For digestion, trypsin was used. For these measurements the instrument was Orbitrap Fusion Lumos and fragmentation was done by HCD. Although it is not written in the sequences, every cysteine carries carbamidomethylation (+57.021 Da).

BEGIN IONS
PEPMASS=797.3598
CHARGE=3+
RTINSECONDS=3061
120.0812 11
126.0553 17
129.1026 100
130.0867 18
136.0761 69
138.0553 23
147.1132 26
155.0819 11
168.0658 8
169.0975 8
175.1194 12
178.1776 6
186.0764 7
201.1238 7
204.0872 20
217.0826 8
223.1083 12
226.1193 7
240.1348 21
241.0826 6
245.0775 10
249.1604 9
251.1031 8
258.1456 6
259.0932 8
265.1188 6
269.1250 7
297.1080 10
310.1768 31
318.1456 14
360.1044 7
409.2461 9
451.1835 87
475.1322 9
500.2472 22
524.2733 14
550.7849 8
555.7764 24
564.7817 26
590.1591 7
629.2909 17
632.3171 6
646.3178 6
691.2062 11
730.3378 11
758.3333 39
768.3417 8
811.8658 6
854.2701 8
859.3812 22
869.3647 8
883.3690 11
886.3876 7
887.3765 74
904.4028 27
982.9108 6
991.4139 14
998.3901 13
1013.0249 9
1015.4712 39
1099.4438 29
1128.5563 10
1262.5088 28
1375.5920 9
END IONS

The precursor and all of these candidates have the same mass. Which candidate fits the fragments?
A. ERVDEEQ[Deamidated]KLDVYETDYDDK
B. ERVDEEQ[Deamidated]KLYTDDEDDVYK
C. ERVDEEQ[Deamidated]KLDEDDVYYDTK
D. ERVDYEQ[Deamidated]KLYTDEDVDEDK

Choice B (ERVDEEQ[Deamidated]KLYTDDEDDVYK).

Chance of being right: 99%
Marked peaks: 129.1026 y1-H2O, 130.0867 y1-NH3, 136.0761 immonium Y, 147.1132 y1, 217.0826 TD internal, 241.0826 EE-H2O internal, 245.0775 DE internal, 258.1456 Q[Deamidated]K internal, 259.0932 EE internal, 265.1188 YT internal, 269.1250 b2-NH3, 310.1768 y2, 360.1044 DDE internal, 409.2461 y3, 475.1322 DDED internal, 500.2472 b4, 524.2733 y4, 555.7764 b9-H2O 2+, 564.7817 b9 2+, 629.2909 b5, 646.3178 b10 2+, 730.3378 a6, 758.3333 b6, 768.3417 y6, 811.8658 b13 2+, 859.3812 a7, 869.3647 b7-H2O, 883.3690 y7, 887.3765 b7, 991.4139 b16 2+, 998.3901 y8, 1015.4712 b8, 1099.4438 y9, 1128.5563 b9, 1262.5088 y10, 1375.5920 y11